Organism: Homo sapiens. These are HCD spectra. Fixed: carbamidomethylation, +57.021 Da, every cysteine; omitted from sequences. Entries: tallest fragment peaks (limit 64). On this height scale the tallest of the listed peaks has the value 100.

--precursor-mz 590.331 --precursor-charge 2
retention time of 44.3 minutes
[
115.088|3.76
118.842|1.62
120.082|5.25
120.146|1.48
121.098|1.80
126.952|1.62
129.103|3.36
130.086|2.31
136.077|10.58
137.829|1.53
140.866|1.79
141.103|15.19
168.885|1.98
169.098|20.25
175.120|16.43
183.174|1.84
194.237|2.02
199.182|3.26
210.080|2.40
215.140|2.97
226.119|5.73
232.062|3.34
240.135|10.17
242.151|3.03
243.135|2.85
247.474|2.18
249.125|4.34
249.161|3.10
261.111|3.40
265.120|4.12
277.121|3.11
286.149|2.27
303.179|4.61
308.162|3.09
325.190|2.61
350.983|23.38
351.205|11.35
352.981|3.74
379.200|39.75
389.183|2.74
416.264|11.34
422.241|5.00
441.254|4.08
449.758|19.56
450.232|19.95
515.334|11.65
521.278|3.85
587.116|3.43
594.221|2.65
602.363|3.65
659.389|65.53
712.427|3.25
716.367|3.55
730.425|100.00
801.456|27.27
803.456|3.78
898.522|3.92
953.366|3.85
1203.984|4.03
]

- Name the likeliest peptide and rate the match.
  1. (pyro)-QGLPAAGSVLQR, probability 99%

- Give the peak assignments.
  y1 175.120 | y2 303.179 | y3 416.264 | y4 515.334 | y5 602.363 | y6 659.389 | y7 730.425 | y8 801.456 | y9 898.522 | y9²⁺ 449.758 | b4 379.200 | b5 450.232 | b6 521.278 | y2-NH3 286.149 | y7-H2O 712.427 | y9-NH3²⁺ 441.254 | b3-NH3 265.120 | a4 351.205 | a5 422.241 | internal PA-CO 141.103 | internal PA 169.098 | internal PAA 240.135 | internal LQ 242.151